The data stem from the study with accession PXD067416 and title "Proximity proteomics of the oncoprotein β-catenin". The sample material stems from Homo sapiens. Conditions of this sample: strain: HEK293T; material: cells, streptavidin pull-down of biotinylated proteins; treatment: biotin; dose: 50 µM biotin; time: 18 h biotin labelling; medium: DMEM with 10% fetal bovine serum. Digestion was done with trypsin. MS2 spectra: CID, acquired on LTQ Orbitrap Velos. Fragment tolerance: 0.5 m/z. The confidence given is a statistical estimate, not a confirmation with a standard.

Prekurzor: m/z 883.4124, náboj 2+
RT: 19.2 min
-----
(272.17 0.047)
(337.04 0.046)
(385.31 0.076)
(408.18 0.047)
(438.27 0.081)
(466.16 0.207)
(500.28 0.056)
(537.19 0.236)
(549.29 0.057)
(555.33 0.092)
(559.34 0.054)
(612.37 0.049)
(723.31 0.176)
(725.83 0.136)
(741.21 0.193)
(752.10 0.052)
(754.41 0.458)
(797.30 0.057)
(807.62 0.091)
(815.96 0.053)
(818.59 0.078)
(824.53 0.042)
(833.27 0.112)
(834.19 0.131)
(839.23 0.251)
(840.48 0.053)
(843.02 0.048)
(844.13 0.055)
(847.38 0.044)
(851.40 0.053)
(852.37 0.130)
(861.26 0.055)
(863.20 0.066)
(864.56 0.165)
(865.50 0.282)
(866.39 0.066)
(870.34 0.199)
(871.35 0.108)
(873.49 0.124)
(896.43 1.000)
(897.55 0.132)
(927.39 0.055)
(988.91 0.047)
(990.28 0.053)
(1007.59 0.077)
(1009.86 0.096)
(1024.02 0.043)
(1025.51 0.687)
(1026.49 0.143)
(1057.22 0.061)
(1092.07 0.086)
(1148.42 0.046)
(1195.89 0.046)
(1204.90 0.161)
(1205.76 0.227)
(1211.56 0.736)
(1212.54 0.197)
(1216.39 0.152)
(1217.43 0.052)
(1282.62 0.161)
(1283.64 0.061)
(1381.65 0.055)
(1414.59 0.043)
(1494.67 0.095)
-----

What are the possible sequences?
EEGPAAWEGPNQDLPR
Est. probability: 99%

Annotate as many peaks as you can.
m/z 896.43: y8
m/z 1211.56: y10
m/z 1025.51: y9
m/z 754.41: y14^2+
m/z 537.19: b6-H2O
m/z 466.16: b5-H2O
m/z 870.34: b8
m/z 1212.54: y10 isotope
m/z 741.21: b7
m/z 723.31: b7-H2O
m/z 1282.62: y11
m/z 1026.49: y9 isotope
m/z 725.83: y13^2+
m/z 897.55: y8 isotope
m/z 852.37: b8-H2O
m/z 871.35: b8 isotope
m/z 1494.67: b14
m/z 555.33: b6
m/z 1007.59: y9-H2O
m/z 385.31: y3
m/z 1283.64: y11 isotope
m/z 500.28: y4
m/z 927.39: b9
m/z 1381.65: b13
m/z 272.17: y2

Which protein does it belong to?
CUE domain-containing protein 2 (CUEDC2, Q9H467), residues 187 to 202.

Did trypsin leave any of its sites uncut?
No site was missed.